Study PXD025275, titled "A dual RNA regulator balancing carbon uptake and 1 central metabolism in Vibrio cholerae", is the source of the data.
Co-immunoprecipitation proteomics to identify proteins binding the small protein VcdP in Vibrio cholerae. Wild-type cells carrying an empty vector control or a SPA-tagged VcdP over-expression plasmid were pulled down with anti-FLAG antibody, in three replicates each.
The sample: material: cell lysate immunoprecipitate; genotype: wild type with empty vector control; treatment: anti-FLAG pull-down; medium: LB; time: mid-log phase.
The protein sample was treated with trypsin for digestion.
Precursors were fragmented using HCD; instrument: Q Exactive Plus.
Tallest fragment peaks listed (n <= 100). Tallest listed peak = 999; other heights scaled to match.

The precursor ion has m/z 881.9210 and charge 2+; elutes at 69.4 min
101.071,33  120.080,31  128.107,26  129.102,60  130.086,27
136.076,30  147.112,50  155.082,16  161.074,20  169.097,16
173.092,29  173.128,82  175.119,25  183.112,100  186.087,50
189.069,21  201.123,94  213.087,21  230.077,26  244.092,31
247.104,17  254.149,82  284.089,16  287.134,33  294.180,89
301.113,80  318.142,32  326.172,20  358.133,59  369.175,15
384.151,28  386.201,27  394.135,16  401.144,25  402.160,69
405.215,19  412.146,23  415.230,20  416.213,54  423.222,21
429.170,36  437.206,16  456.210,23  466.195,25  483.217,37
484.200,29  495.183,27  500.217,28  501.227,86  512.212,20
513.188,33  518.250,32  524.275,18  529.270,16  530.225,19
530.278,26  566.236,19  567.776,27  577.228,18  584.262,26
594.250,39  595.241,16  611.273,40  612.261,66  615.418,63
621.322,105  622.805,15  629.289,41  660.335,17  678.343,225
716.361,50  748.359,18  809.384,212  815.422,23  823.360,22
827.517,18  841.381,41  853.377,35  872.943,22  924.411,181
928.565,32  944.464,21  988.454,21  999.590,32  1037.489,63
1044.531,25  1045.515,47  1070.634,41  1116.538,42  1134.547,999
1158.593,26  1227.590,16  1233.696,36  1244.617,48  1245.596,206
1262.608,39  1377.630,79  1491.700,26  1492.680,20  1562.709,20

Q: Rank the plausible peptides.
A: VTANDQPLDMGPTEFK
Reliability: 99%

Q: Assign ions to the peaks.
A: imm(Q) = 101.071 | imm(F) = 120.080 | y1-H2O+ = 129.102 | y1-NH3+ = 130.086 | y1+ = 147.112 | int GP = 155.082 | int MG-CO = 161.074 | int TA = 173.092 | a2+ = 173.128 | b2-H2O+ = 183.112 | int AN = 186.087 | int MG = 189.069 | b2+ = 201.123 | int ND = 230.077 | int DQ = 244.092 | b3-H2O+ = 254.149 | int TAN = 287.134 | y2+ = 294.180 | int AND = 301.113 | int PLD = 326.172 | int NDQ = 358.133 | b4-NH3+ = 369.175 | b4+ = 386.201 | int TAND = 402.160 | y3-H2O+ = 405.215 | y3+ = 423.222 | int ANDQ = 429.170 | b5-H2O+ = 483.217 | b5-NH3+ = 484.200 | b5+ = 501.227 | y4+ = 524.275 | y10++ = 567.776 | b6-H2O+ = 611.273 | b6-NH3+ = 612.261 | y5+ = 621.322 | y11-H2O++ = 622.805 | b6+ = 629.289 | y6-H2O+ = 660.335 | y6+ = 678.343 | y7+ = 809.384 | y8+ = 924.411 | y9+ = 1037.489 | y10-H2O+ = 1116.538 | y10+ = 1134.547 | y11+ = 1262.608 | y12+ = 1377.630 | y14+ = 1562.709

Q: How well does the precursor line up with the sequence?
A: Calc. m/z 881.9195, error +1.8 ppm.

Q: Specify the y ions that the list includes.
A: y1, y2, y3, y4, y5, y6, y7, y8, y9, y10, y11, y12 and y14.

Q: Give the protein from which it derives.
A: Phosphate regulon transcriptional regulatory protein PhoB (VC_0719, Q9KU11), residues 146 to 161.

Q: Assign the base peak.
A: m/z 1134.547 represents y10+, namely the last 10 residues (PLDMGPTEFK), charge 1+.